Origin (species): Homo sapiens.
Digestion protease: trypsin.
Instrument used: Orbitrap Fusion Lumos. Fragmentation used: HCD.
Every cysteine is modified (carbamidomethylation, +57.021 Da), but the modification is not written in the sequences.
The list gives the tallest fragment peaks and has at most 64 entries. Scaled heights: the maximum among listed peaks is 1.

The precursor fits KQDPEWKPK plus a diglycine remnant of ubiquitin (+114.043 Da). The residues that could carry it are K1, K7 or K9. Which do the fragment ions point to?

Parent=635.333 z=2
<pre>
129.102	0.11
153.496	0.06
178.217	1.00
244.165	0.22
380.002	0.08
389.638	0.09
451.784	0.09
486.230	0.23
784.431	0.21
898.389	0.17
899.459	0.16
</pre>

So it is K1: K(gg)QDPEWKPK. b3+ at 486.230, y6+ at 784.431 and y7+ at 899.459 will fit K1 but will not fit K7. Ion evidence (y2+ at 244.165, b3+ at 486.230 and y6+ at 784.431) fits K1, not K9.

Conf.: 99%
Peak annotations:
m/z 129.10: y1-H2O+
m/z 244.17: y2+
m/z 486.23: b3+
m/z 784.43: y6+
m/z 899.46: y7+